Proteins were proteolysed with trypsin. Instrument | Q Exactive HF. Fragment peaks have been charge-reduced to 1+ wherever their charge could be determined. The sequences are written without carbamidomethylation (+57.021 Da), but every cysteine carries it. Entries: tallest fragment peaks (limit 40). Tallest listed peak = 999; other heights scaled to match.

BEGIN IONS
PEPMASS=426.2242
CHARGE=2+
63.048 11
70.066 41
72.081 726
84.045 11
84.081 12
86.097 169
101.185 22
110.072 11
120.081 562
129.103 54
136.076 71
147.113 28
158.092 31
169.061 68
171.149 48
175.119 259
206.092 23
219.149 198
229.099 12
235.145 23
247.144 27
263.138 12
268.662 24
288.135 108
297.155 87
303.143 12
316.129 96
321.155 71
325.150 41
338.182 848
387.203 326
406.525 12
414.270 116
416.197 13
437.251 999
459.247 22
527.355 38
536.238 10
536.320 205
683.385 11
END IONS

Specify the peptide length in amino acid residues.
Peptide length = 7 residues.

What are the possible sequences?
(-17.03)-QGFVVYR, probability 0.99

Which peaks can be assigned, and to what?
175.119 [y1+] | 338.182 [y2+] | 437.251 [y3+] | 536.320 [y4+] | 268.662 [y4++] | 683.385 [y5+] | 169.061 [b2+] | 316.129 [b3+] | 158.092 [y1-NH3+] | 321.155 [y2-NH3+] | 84.045 [a1+] | 288.135 [a3+] | 219.149 [int. FV-CO] | 235.145 [int. VY-CO] | 247.144 [int. FV] | 263.138 [int. VY] | 72.081 [immonium V] | 120.081 [immonium F] | 136.076 [immonium Y]

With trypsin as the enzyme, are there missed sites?
Count: 0.

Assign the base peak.
At m/z 437.251 the ion is y3+, which denotes the last 3 residues (VYR), charge 1+.